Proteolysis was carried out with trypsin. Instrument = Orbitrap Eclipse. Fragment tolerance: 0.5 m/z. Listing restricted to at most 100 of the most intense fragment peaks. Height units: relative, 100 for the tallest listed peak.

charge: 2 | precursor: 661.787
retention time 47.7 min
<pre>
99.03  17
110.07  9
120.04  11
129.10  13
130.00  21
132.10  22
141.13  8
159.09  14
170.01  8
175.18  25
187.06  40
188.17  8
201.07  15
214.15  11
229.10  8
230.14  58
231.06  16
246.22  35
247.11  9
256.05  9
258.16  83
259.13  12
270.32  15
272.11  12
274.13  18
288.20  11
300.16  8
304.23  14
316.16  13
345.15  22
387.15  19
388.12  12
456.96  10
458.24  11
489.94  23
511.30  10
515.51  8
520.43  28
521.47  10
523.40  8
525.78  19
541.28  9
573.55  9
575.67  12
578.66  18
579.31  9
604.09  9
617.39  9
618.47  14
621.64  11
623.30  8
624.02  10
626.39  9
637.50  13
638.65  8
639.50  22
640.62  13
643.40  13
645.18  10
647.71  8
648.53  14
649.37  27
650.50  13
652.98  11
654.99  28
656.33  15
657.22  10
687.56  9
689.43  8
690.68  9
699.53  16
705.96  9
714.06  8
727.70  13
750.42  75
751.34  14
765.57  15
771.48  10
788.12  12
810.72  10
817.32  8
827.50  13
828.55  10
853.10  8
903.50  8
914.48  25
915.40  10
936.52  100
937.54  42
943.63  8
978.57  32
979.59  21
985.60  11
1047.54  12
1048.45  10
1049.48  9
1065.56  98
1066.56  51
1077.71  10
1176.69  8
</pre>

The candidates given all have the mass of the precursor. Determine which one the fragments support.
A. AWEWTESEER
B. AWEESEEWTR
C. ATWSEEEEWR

Select A (AWEWTESEER). Compare the matched b and y ions: 11 for A, 7 for B and 4 for C.

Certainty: 99%
Explained peaks: y1 at 175.18; y2 at 304.23; y4 at 520.43; y5 at 649.37; y6 at 750.42; y7 at 936.52; y8 at 1065.56; y9++ at 626.39; b2 at 258.16; b3 at 387.15; y8-H2O at 1047.54; b5-H2O at 656.33; a2 at 230.14; precursor-H2O++ at 652.98; imm. W at 159.09; y4 M+1 at 521.47; y5 M+1 at 650.50; y6 M+1 at 751.34; y7 M+1 at 937.54; y8-H2O M+1 at 1048.45; y8 M+1 at 1066.56